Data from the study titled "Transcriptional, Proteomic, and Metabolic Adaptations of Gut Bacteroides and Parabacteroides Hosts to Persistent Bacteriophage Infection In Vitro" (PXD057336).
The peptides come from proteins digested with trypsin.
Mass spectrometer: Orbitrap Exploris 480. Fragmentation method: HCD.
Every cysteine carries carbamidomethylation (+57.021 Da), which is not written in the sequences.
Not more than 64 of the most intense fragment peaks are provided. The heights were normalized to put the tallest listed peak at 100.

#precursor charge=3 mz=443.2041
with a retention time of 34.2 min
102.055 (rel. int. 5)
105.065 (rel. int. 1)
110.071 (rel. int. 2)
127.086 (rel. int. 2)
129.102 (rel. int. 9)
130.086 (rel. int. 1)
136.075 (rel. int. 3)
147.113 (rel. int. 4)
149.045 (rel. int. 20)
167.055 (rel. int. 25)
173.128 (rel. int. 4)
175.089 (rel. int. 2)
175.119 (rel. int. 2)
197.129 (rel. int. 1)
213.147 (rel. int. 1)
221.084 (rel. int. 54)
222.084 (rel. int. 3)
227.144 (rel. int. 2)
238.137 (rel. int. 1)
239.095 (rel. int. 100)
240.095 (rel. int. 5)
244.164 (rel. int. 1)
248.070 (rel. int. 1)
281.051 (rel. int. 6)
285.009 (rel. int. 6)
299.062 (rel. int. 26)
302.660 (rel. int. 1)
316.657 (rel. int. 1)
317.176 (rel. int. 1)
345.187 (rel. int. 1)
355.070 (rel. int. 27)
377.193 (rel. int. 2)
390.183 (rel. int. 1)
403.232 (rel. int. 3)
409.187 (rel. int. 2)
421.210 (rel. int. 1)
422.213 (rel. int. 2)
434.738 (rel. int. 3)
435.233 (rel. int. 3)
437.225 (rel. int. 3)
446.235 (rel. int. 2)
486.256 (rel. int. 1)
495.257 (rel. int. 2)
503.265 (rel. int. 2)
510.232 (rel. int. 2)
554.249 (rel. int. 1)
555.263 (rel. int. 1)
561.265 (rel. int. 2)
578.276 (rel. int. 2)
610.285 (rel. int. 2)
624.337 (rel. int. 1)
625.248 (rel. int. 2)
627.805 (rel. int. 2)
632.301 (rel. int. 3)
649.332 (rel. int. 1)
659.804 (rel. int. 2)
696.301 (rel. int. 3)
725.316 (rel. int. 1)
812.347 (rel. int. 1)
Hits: {"M[Oxidation]KNIEADTSM[Oxidation]R": "90%"}
Mods: oxidation on M1 and oxidation on M10
Intensity explained: 7%
Bond coverage: 6 of 10
Measured neutral mass: 1326.590 Da
Explained peaks: 102.055 immonium E, 175.119 y1, 316.657 b5 2+, 345.187 y3-CH4SO, 390.183 b3, 409.187 y3, 446.235 y4-CH4SO, 503.265 b4, 510.232 y4, 561.265 y5-CH4SO, 632.301 b5, 696.301 y6